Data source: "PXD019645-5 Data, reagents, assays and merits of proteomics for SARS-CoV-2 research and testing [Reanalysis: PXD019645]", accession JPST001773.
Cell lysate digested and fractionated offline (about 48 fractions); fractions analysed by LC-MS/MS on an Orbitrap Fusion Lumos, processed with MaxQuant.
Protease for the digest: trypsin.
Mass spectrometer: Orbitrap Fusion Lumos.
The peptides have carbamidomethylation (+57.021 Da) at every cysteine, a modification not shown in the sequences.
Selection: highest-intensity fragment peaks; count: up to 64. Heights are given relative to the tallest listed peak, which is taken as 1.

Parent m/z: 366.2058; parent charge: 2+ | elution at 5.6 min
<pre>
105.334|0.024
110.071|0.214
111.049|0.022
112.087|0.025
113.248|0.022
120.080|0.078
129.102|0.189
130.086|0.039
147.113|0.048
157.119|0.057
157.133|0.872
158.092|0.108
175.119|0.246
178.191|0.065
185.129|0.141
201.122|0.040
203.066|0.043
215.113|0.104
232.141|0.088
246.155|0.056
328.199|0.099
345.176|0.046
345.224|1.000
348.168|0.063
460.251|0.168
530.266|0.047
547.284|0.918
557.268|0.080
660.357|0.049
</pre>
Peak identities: 112.09 = imm R-NH3; 157.13 = a2; 158.09 = y1-NH3; 175.12 = y1; 185.13 = b2; 201.12 = internal LS; 203.07 = internal SD; 215.11 = y2-NH3; 232.14 = y2; 328.20 = y3-NH3; 345.22 = y3; 460.25 = y4; 547.28 = y5
Putative peptide: ALSDLGR
Estimated confidence: very high
Runners-up: none
PTMs: none | Chemical formula: C30H54N10O11 | Calculated monoisotopic mass: 730.3974 Da | Precursor error: -0.4 ppm | Matched intensity: 78% | Observed mass: 730.397 Da